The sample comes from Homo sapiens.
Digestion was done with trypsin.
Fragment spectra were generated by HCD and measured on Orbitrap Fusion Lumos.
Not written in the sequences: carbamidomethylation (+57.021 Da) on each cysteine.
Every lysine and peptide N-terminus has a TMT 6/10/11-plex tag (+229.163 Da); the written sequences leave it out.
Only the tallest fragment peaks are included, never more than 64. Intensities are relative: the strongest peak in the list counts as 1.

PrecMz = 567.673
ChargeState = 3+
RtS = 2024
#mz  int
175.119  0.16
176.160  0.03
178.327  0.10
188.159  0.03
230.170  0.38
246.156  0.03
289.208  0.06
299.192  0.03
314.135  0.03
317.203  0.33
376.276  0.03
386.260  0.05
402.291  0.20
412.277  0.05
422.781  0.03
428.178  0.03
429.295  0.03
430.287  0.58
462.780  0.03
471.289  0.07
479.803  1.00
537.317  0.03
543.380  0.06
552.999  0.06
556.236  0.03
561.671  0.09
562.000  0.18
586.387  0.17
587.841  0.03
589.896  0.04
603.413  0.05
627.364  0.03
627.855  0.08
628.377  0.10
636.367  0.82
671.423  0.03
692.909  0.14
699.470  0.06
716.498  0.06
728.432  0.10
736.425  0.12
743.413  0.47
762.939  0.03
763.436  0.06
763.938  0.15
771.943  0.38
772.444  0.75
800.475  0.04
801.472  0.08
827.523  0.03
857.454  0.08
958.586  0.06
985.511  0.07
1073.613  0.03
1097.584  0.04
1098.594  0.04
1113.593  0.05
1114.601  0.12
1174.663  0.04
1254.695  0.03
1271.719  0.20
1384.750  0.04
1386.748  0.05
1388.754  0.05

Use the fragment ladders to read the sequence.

The precursor is at m/z 567.673, its charge is 3+, and its neutral mass is 1699.997 Da.

y fragments, read from the C-terminus, starting with one water and one proton (19.018):
y1 175.119: +156.101 = R
y2 246.156: +71.037 = A
y3 603.413: +357.257 = K(+229.16)
y4 716.498: +113.085 = L/I
y(n) 1174.663: +458.165 = an open gap
y(n) 1271.719: +97.056 = P
The last y ion falls 429.29 short of MH+, which corresponds to possibly L/I + S, or T + V, after taking off the terminal +229.16

b series, N-terminal residue first, counted from a proton (1.007):
b1 317.203: +316.196 = S with the terminal +229.16
b2 430.287: +113.084 = L/I
b(n) 743.413: +313.126 = an open gap
b(n) 857.454: +114.041 = N
b(n) 985.511: +128.057 = Q
b(n) 1098.594: +113.083 = L/I
Interval from the last b ion to the full peptide (MH+ less H2O): 584.40 = an open gap

Between the cleavages of b 743.413 and y 1174.663, by the precursor mass: 216.06 = possibly D + T, or E + S

These singly charged ions give only part of the sequence: SLP(216.06 Da)NQLKAR. Read L as L or I.

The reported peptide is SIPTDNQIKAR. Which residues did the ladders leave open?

TD weighs 216.075, for the gap of 216.06.
Peptide mass: 1699.999 Da (calculated).

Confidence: 0.99
Ions assigned:
175.119	y1
246.156	y2
603.413	y3
716.498	y4
422.781	y5 2+
479.803	y6 2+
537.317	y7 2+
1174.663	y8
587.841	y8 2+
1271.719	y9
636.367	y9 2+
692.909	y10 2+
317.203	b1
430.287	b2
743.413	b5
857.454	b6
985.511	b7
1098.594	b8
728.432	b9 2+
586.387	y3-NH3
699.470	y4-NH3
827.523	y5-NH3
471.289	y6-NH3 2+
1254.695	y9-NH3
627.364	y9-H2O 2+
627.855	y9-NH3 2+
412.277	b2-H2O
289.208	a1
402.291	a2
561.671	prec-H2O 3+
562.000	prec-NH3 3+
314.135	int. PTD
428.178	int. PTDN
556.236	int. PTDNQ
230.170	intact tag